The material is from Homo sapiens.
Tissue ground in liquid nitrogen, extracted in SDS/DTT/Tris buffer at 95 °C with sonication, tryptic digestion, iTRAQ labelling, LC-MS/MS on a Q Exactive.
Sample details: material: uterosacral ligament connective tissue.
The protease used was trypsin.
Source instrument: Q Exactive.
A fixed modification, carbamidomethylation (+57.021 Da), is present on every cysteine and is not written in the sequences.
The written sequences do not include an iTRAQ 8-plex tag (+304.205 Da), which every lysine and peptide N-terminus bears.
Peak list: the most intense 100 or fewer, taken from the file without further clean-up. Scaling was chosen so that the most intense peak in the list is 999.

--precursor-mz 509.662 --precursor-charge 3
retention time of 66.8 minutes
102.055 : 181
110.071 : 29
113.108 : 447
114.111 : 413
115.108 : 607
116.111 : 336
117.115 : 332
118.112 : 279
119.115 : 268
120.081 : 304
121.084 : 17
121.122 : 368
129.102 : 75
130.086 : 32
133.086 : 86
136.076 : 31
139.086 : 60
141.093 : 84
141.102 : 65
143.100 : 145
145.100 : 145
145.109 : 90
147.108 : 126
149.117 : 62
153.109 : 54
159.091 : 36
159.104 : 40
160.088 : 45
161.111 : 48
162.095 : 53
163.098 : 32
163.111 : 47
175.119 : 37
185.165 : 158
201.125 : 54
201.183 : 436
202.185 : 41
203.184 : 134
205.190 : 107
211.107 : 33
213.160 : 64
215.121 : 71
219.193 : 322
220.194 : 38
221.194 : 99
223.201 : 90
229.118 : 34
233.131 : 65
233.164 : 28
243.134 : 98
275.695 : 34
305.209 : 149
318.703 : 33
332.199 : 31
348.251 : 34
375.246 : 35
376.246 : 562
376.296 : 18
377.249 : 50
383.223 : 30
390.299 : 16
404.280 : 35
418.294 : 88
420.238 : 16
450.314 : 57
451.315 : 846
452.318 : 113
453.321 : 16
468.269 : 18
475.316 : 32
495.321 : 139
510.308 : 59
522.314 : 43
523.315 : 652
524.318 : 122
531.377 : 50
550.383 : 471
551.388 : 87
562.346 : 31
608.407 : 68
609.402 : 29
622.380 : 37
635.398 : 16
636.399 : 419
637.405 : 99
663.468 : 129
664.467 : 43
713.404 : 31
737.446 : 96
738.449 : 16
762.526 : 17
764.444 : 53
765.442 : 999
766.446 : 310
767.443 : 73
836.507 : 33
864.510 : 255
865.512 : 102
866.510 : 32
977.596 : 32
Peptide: AFLEVLVK (very strong)
PTMs: only the fixed ones; Formula: C59[13C]14H123N15[15N]2O17; Explained intensity: 70%; Backbone bonds with an ion: 7 of 7; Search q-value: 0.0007; Protein match: Collagen alpha-1(XII) chain (COL12A1, Q99715); Order taken from the database: none
Peak assignments:
m/z 102.055: immonium E
m/z 113.108: tag reporter
m/z 114.111: tag reporter
m/z 115.108: tag reporter
m/z 116.111: tag reporter
m/z 117.115: tag reporter
m/z 118.112: tag reporter
m/z 119.115: tag reporter
m/z 121.122: tag reporter
m/z 185.165: internal-VL-CO
m/z 211.107: internal-EV-H2O
m/z 213.160: internal-VL
m/z 229.118: internal-EV
m/z 243.134: internal-LE
m/z 275.695: y2 2+
m/z 305.209: whole tag
m/z 348.251: a1
m/z 376.246: b1
m/z 377.249: b1 isotope
m/z 451.315: y1
m/z 452.318: y1 isotope
m/z 453.321: y1 2nd isotope
m/z 495.321: a2
m/z 523.315: b2
m/z 524.318: b2 isotope
m/z 550.383: y2
m/z 551.388: y2 isotope
m/z 608.407: a3
m/z 636.399: b3
m/z 637.405: b3 isotope
m/z 663.468: y3
m/z 664.467: y3 isotope
m/z 737.446: a4
m/z 738.449: a4 isotope
m/z 765.442: b4
m/z 766.446: b4 isotope
m/z 767.443: b4 2nd isotope
m/z 864.510: b5
m/z 865.512: b5 isotope
m/z 866.510: b5 2nd isotope
m/z 977.596: b6